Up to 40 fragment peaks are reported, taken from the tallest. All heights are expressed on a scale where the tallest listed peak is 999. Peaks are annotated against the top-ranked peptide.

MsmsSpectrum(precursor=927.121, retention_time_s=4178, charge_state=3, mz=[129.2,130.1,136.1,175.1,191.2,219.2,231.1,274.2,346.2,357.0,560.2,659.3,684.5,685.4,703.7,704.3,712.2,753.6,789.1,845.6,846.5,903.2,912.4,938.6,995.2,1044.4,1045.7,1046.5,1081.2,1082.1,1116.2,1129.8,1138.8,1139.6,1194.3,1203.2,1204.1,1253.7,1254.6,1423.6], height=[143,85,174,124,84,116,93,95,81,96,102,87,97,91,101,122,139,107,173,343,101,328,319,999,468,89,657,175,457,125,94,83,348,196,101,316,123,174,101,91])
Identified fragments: nothing assigned
Top candidate: unknown
Measured neutral mass: 2778.341 Da

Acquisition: The sample was digested using trypsin. Peptides were fragmented with HCD and the spectra were recorded on Orbitrap Fusion. Fragment m/z values are accurate only to about 0.5.